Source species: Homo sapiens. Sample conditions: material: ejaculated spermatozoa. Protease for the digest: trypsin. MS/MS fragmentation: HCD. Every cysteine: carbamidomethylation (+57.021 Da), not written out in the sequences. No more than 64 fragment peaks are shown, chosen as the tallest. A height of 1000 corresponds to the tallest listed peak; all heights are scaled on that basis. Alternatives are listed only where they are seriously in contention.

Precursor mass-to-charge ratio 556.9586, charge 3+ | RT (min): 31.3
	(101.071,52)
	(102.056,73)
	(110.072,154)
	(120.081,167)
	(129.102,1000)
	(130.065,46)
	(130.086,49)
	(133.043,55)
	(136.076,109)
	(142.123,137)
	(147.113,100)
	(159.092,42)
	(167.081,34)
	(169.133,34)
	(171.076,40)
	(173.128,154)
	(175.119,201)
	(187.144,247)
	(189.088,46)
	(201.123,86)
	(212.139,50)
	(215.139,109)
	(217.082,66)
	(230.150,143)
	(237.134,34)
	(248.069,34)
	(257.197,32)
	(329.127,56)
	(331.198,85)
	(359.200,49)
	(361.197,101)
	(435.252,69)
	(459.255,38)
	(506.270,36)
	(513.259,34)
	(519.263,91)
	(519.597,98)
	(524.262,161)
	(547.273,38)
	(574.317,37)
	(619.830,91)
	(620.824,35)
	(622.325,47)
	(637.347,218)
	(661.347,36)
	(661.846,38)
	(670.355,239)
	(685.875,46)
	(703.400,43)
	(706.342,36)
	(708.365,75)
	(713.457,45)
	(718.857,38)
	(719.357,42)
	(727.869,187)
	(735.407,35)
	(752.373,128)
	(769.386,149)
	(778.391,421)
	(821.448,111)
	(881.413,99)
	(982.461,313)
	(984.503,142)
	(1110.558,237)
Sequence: ITDTKKTEDLYWR
ID confidence: secure, 99%
Other candidates: none
PTMs: none; Elemental formula: C75H117N19O24; Calculated mass: 1667.8519 Da; Error: +1.2 ppm; Matched intensity: 55%; Protein match: Sperm-associated microtubule inner protein 4 (SPMIP4, Q8N865); Taxon: Homo sapiens; Order not fixed by the main ion series: none
Fragment annotation:
175.119,y1
361.197,y2
524.262,y3
637.347,y4
752.373,y5
881.413,y6
982.461,y7
1110.558,y8
619.830,y9++
670.355,y10++
727.869,y11++
778.391,y12++
519.263,y12+++
215.139,b2
459.255,b8++
547.273,y8-NH3++
661.347,y10-H2O++
661.846,y10-NH3++
718.857,y11-H2O++
719.357,y11-NH3++
769.386,y12-H2O++
187.144,a2
189.088,int(TD-CO)
212.139,int(TK-H2O)
217.082,int(TD)
230.150,int(TK)
257.197,int(KK)
102.056,Imm-E
136.076,Imm-Y
159.092,Imm-W
519.597,y12+++ isotope